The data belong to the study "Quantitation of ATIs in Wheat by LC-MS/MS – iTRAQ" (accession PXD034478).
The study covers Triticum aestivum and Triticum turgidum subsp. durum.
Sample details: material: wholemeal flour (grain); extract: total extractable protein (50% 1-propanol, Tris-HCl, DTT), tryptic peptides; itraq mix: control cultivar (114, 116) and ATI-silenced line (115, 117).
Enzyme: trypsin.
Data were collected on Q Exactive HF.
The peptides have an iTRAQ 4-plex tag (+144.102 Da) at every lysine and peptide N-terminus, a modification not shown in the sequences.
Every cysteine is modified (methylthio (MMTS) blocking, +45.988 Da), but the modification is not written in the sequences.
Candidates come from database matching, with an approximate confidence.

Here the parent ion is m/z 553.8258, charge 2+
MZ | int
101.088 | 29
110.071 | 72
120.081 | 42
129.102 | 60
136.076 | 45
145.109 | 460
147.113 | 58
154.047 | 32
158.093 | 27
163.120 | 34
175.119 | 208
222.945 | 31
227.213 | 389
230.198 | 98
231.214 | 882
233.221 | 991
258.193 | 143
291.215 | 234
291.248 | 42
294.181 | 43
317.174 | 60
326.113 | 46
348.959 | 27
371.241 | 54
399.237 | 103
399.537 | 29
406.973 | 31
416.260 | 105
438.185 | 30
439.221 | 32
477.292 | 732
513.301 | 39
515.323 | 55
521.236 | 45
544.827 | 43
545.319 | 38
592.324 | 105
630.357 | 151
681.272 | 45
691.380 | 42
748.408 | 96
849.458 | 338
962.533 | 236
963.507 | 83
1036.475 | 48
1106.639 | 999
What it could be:
1. ITGVDWK	secure, 99%
PTMs: only the fixed ones
Formula: C46[13C]6H83N11[15N]2O13
Monoisotopic mass: 1105.6375 Da
Cleavages seen: 6 of 6
Neutral mass: 1105.637 Da
Order not fixed by the main ion series: none
Explained peaks: 145.109 intact tag; 230.198 a1; 258.193 b1; 291.215 y1; 416.260 b3; 477.292 y2; 515.323 b4; 544.827 prec-H2O++; 545.319 prec-NH3++; 592.324 y3; 630.357 b5; 691.380 y4; 748.408 y5; 849.458 y6; 1106.639 prec